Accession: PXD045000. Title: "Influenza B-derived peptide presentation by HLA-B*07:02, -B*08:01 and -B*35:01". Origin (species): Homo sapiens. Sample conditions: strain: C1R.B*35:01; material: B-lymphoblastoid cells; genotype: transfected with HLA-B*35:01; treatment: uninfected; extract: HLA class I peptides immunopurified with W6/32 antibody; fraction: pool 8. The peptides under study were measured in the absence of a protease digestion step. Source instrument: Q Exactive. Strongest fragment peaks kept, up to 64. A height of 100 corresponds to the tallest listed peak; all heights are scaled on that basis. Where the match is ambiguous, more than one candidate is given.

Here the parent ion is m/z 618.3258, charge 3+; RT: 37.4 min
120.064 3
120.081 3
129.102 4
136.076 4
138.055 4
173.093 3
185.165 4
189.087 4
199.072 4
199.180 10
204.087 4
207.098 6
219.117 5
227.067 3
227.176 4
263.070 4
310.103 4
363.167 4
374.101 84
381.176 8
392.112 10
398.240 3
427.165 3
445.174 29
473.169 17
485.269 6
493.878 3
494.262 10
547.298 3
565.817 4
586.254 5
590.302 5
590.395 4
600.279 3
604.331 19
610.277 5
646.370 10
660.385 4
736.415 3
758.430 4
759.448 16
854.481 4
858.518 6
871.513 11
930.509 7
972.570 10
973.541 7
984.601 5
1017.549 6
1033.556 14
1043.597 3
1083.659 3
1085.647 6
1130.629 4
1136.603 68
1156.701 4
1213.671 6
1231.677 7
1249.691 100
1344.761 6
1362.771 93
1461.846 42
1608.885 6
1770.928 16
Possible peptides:
#1 EDM(ox)VIIYNRVPKTAST | firm, 99%
Molecular formula: C80H133N21O27S | Precursor error: +8.4 ppm | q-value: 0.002 | Source protein: Heparan sulfate 2-O-sulfotransferase 1 (HS2ST1, Q7LGA3) | Taxon: Homo sapiens
Peak identities:
120.064 3 y1
120.081 3 unknown
129.102 4 unknown
136.076 4 immonium Y
138.055 4 unknown
173.093 3 TA internal
185.165 4 unknown
189.087 4 y2-H2O
199.072 4 unknown
199.180 10 II-CO internal
204.087 4 unknown
207.098 6 y2
219.117 5 unknown
227.067 3 b2-H2O
227.176 4 II internal
263.070 4 DM(ox) internal
310.103 4 unknown
363.167 4 unknown
374.101 84 b3-H2O
381.176 8 unknown
392.112 10 b3
398.240 3 PKTA internal
427.165 3 unknown
445.174 29 unknown
473.169 17 b4-H2O
485.269 6 PKTAS internal
493.878 3 unknown
494.262 10 unknown
547.298 3 IYNR internal
565.817 4 unknown
586.254 5 b5-H2O
590.302 5 unknown
590.395 4 unknown
600.279 3 unknown
604.331 19 y6
610.277 5 unknown
646.370 10 unknown
660.385 4 unknown
736.415 3 unknown
758.430 4 unknown
759.448 16 unknown
854.481 4 unknown
858.518 6 unknown
871.513 11 unknown
930.509 7 unknown
972.570 10 unknown
973.541 7 y9
984.601 5 unknown
1017.549 6 unknown
1033.556 14 unknown
1043.597 3 unknown
1083.659 3 unknown
1085.647 6 unknown
1130.629 4 unknown
1136.603 68 y10
1156.701 4 unknown
1213.671 6 unknown
1231.677 7 y11-H2O
1249.691 100 y11
1344.761 6 y12-H2O
1362.771 93 y12
1461.846 42 y13
1608.885 6 y14
1770.928 16 unknown